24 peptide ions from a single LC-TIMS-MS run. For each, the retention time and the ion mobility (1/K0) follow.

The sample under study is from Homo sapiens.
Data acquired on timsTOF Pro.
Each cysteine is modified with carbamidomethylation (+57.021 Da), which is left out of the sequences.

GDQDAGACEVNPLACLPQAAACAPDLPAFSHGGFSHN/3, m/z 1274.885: 89.9 min, 1/K0 1.139
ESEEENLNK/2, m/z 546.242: 14.6 min, 1/K0 0.846
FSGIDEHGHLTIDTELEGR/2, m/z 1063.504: 55.8 min, 1/K0 1.182
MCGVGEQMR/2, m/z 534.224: 27.1 min, 1/K0 0.854
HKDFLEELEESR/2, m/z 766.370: 52.5 min, 1/K0 1.026
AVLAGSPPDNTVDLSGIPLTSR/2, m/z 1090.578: 75.1 min, 1/K0 1.257
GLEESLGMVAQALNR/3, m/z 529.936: 85.2 min, 1/K0 0.827
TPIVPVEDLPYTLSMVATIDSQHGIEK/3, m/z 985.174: 101.4 min, 1/K0 1.172
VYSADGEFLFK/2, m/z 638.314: 62.1 min, 1/K0 1.010
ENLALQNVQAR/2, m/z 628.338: 38.9 min, 1/K0 0.945
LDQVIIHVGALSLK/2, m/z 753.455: 69.3 min, 1/K0 1.088
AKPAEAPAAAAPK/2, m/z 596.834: 17.4 min, 1/K0 0.910
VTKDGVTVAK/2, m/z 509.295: 12.5 min, 1/K0 0.845
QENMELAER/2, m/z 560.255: 27.6 min, 1/K0 0.900
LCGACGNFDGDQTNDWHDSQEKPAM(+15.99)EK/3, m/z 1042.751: 37.2 min, 1/K0 1.025
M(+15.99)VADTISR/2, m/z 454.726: 21.1 min, 1/K0 0.802
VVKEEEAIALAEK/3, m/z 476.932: 39.4 min, 1/K0 0.800
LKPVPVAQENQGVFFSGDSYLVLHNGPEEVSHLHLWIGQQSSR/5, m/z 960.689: 86.2 min, 1/K0 1.129
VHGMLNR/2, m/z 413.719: 10.8 min, 1/K0 0.777
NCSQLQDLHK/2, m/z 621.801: 21.7 min, 1/K0 0.930
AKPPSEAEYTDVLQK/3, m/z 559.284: 40.7 min, 1/K0 0.788
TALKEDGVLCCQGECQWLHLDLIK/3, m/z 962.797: 77.8 min, 1/K0 1.074
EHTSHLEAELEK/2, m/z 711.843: 23.3 min, 1/K0 0.999
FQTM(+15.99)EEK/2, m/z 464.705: 11.0 min, 1/K0 0.810